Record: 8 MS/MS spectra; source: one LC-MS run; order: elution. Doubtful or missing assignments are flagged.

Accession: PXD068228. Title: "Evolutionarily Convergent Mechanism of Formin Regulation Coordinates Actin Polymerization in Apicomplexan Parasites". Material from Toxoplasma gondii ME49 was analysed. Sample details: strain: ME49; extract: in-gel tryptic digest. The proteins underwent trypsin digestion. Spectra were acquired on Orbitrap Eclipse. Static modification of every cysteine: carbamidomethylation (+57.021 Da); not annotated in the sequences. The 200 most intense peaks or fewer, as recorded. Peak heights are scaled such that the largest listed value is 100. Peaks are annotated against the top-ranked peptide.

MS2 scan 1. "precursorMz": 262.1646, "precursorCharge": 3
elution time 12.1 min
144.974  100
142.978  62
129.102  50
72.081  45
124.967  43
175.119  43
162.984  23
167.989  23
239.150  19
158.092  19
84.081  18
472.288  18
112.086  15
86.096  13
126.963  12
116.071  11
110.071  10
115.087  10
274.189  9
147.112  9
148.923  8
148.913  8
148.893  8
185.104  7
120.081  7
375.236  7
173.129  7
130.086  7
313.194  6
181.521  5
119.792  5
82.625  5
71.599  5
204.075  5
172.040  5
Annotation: 175.119 y1 +R; 375.236 y3 +LS; 472.288 y4 +P; 313.194 b3 +GRV; 158.092 y1-17; 72.081 V immonium; 86.096 L/I immonium; 112.086 R-17 immonium
Ranked matches: {"GRVPLSR": "40%", "something else": "60%"}

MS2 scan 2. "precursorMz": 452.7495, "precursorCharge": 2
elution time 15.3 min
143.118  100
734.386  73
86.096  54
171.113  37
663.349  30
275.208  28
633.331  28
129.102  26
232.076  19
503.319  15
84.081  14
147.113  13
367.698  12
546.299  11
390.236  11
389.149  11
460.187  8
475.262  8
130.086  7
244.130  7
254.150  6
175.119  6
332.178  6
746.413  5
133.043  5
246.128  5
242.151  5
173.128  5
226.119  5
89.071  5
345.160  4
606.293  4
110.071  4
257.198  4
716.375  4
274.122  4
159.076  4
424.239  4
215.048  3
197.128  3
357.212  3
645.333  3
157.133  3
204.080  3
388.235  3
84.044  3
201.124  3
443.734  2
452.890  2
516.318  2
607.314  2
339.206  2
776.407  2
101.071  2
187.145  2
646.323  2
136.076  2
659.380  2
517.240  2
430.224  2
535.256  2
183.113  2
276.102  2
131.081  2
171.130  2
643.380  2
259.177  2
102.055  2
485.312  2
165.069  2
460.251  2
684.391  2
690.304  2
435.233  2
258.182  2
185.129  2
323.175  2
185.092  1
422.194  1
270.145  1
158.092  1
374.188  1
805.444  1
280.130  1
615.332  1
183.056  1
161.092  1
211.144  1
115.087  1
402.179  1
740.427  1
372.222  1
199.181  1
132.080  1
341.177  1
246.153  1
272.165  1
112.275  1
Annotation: 147.113 y1 +K; 275.208 y2 +K; 390.236 y3 +D; 503.319 y4 +L; 663.349 y5 +C; 332.178 y5^2; 734.386 y6 +A; 367.698 y6^2; 424.239 y7^2 +L; 171.113 b2 +GL; 242.151 b3 +A; 402.179 b4 +C; 129.102 y1-18; 130.086 y1-17; 257.198 y2-18; 258.182 y2-17; 372.222 y3-18; 485.312 y4-18; 645.333 y5-18; 646.323 y5-17; 323.175 y5-18^2; 716.375 y6-18; 143.118 a2; 374.188 a4; 157.133 internal LA-28; 185.129 internal LA; 204.080 internal AC-28; 232.076 internal AC; 244.130 internal DK; 246.128 internal CL-28; 274.122 internal CL; 345.160 internal LAC; 357.212 internal LDK; 389.149 internal CLD; 460.187 internal ACLD; 84.081 K-17 immonium; 86.096 L/I immonium; 133.043 C(cam) immonium
Ranked matches: {"GLACLDKK": "99%"}
Chemical formula: C38H69N11O12S | Calculated mass: 903.4848 Da | Explained intensity: 75% | Cleavages seen: 7 of 7 | Organism: Toxoplasma gondii

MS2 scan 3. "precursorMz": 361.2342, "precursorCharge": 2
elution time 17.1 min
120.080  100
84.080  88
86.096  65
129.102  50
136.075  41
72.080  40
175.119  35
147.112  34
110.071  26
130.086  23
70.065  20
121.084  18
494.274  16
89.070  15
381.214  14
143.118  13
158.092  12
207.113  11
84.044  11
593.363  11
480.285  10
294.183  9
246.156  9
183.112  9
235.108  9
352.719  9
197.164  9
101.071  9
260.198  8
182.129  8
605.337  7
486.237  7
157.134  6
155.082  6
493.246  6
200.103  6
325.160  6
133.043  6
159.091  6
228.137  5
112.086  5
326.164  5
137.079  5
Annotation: -
Ranked matches: no peptide assigned

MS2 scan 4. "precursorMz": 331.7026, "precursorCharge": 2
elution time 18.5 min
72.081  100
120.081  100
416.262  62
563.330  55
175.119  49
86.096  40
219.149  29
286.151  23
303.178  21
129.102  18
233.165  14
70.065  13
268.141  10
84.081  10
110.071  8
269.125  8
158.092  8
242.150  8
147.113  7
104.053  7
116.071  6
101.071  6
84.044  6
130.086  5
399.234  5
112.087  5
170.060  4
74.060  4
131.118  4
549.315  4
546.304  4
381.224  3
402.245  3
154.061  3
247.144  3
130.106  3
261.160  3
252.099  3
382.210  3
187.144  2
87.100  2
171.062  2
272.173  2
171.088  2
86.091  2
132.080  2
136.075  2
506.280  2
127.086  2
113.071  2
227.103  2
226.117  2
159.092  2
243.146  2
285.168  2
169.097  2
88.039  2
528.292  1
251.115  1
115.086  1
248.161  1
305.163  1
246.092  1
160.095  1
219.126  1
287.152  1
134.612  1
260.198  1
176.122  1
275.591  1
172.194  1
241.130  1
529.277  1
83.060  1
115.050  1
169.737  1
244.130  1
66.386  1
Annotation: -
Ranked matches: unassigned

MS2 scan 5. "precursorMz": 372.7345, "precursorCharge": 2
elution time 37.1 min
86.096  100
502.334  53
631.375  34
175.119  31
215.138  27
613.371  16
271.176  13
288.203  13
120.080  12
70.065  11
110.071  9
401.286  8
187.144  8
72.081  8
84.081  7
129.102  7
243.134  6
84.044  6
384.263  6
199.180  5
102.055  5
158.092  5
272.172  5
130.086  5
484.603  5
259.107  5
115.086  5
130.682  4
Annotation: 631.375 y6; 215.138 b2 +LT; 271.176 b5^2 +KTP; 129.102 y1-18; 130.086 y1-17; 613.371 y6-18; 187.144 a2; 70.065 P immonium; 84.081 K-17 immonium; 86.096 L/I immonium
Ranked matches: {"LTKTPGK": "35%", "something else": "65%"}

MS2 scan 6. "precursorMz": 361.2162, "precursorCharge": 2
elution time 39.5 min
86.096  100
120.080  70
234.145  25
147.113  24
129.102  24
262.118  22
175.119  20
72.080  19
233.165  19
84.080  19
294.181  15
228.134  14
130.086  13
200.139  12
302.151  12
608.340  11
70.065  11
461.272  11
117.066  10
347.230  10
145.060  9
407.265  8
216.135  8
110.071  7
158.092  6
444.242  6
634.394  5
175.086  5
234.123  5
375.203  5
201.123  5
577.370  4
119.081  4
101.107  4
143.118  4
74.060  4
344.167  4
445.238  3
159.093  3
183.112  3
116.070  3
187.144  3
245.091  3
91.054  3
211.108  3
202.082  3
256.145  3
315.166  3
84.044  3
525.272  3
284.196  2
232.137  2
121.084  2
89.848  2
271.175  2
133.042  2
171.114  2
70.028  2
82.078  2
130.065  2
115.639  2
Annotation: 147.113 y1 +K; 294.181 y2 +F; 407.265 y3 +L; 577.370 y5 +GL; 634.394 y6 +G; 145.060 b2 +SG; 202.082 b3 +G; 315.166 b4 +L; 129.102 y1-18; 130.086 y1-17; 117.066 a2; 143.118 internal GL-28; 171.114 internal GL; 228.134 internal GGL; 284.196 internal GLL; 84.080 K-17 immonium; 86.096 L/I immonium; 101.107 K immonium; 120.080 F immonium; 121.084 F immonium isotope
Ranked matches: {"SGGLLFK": "85%", "something else": "15%"}
Chemical formula: C34H56N8O9 | Calculated mass: 720.4170 Da | Explained intensity: 54% | Cleavages seen: 6 of 6 | Organism: Toxoplasma gondii

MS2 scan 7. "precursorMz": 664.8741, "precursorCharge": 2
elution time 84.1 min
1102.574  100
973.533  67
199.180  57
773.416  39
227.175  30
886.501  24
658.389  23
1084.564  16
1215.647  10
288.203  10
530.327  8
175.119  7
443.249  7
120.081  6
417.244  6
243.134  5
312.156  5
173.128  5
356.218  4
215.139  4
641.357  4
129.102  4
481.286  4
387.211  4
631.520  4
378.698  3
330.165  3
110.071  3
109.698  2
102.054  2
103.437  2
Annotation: -
Ranked matches: no peptide assigned

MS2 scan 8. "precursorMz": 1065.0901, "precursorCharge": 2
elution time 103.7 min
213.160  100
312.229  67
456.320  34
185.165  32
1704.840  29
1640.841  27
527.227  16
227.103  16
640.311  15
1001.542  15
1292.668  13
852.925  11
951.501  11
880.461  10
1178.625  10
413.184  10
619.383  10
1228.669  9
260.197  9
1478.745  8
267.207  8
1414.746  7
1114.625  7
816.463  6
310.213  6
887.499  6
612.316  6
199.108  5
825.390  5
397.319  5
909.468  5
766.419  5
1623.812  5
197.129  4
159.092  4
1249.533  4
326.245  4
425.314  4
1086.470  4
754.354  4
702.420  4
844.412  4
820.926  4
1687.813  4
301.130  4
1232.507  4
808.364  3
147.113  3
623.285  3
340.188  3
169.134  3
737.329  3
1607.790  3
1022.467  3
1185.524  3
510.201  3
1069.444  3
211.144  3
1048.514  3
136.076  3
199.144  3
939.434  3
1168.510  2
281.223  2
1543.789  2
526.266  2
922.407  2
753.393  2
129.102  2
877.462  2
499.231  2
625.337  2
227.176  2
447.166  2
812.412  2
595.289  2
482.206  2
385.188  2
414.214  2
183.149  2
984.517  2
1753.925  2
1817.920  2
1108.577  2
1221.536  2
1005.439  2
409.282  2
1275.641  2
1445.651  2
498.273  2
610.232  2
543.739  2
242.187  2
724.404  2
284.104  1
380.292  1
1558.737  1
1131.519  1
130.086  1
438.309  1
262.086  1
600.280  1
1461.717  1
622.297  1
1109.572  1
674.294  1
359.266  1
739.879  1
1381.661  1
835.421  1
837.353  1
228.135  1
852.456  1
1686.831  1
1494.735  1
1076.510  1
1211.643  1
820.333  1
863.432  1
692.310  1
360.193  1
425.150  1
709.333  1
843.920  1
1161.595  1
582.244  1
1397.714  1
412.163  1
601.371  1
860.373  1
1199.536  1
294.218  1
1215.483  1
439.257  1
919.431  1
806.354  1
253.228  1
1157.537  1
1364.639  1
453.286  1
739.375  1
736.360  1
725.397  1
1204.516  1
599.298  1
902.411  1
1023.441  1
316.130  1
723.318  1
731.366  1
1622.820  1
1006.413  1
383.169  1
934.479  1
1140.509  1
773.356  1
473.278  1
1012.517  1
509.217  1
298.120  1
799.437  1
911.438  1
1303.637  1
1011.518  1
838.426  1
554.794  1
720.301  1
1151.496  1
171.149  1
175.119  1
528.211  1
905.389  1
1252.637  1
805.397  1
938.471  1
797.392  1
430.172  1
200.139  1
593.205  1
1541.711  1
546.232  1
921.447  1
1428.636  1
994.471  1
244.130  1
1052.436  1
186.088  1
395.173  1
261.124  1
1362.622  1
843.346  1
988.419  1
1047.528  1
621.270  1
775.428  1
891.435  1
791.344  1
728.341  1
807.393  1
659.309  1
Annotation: -
Ranked matches: unassigned
Part of the spectrum fits: LVVLPEWNINANM[Oxidation]YPVLK (2+, m/z 1065.08): 147.113 y1; 213.160 b2; 260.197 y2; 312.229 b3; 359.266 y3; 425.314 b4; 456.320 y4; 619.383 y5; 766.419 y6; 880.461 y7; 951.501 y8; 1178.625 y10; 1292.668 y11; 1478.745 y12; 1607.790 y13; 1704.840 y14; 1817.920 y15